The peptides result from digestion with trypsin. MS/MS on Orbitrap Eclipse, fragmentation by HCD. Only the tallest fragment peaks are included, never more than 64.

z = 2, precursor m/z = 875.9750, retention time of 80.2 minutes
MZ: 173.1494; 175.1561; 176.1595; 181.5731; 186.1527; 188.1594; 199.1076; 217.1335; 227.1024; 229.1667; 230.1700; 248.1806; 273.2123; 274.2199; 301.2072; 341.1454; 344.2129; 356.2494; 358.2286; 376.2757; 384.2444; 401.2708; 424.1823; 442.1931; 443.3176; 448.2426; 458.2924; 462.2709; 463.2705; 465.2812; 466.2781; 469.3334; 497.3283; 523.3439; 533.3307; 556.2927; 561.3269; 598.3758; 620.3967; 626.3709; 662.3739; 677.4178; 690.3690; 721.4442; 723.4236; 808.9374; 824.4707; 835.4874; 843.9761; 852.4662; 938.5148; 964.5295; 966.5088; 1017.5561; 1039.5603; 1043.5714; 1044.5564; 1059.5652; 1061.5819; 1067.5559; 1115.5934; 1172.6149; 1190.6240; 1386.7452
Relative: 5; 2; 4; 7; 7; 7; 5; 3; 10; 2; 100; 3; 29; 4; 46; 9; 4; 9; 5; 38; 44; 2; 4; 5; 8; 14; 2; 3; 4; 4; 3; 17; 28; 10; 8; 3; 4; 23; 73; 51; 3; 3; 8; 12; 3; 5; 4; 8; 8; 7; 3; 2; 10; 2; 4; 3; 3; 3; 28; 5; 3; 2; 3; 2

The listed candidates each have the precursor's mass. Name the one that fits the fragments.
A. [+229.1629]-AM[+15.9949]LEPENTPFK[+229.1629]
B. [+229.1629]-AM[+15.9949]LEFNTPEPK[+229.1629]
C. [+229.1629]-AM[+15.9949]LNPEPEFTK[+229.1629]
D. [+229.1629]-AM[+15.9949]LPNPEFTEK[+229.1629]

A ([+229.1629]-AM[+15.9949]LEPENTPFK[+229.1629]). The counts of b and y ions that match are 12 for A, 7 for B, 5 for C and 5 for D.

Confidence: 0.99
Marked peaks:
- whole tag, 230.1700
- a1, 273.2123
- b1, 301.2072
- int PEN, 341.1454
- y1, 376.2757
- b2-CH4SO, 384.2444
- int PENT, 442.1931
- b2, 448.2426
- b3-CH4SO, 497.3283
- y2, 523.3439
- a3, 533.3307
- b3, 561.3269
- y3, 620.3967
- b4-CH4SO, 626.3709
- a4, 662.3739
- b4, 690.3690
- y4, 721.4442
- b5-CH4SO, 723.4236
- y5, 835.4874
- p-CH4SO²⁺, 843.9761
- b6-CH4SO, 852.4662
- y6, 964.5295
- b7-CH4SO, 966.5088
- y7-H2O, 1043.5714
- y7-NH3, 1044.5564
- y7, 1061.5819
- b8-CH4SO, 1067.5559
- y8-H2O, 1172.6149
- y8, 1190.6240
- y10-CH4SO, 1386.7452